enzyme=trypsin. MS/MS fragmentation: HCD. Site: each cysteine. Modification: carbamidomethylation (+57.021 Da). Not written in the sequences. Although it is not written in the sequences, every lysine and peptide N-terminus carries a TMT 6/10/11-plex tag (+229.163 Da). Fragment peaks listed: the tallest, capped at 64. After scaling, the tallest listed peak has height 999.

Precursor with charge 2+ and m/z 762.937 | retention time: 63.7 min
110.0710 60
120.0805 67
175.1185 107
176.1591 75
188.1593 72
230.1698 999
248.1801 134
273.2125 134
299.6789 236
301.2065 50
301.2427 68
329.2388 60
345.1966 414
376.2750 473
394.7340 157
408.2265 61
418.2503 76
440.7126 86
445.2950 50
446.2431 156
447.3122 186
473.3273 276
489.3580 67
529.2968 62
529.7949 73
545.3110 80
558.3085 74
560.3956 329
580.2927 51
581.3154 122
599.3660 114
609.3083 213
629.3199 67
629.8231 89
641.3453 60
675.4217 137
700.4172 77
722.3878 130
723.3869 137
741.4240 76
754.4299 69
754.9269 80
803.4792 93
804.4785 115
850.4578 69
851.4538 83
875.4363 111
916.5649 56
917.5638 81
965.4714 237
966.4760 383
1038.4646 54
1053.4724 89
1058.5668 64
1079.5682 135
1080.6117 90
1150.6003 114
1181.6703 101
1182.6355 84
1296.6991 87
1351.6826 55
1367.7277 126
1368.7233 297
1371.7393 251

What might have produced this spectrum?
  DTYLQDLAK [secure]

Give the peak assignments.
- 376.2750: y1
- 447.3122: y2
- 560.3956: y3
- 675.4217: y4
- 803.4792: y5
- 916.5649: y6
- 345.1966: b1
- 446.2431: b2
- 609.3083: b3
- 722.3878: b4
- 965.4714: b6
- 418.2503: a2
- 581.3154: a3
- 230.1698: tag ion

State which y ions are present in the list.
y1, y2, y3, y4, y5 and y6.

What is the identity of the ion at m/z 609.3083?
That peak, m/z 609.3083, is b3: the first 3 residues (DTY), charge 1+.

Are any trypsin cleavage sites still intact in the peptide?
Zero.

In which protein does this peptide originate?
Surfeit locus protein 6 (Surf6, P70279, Mus musculus), residues 8 to 16.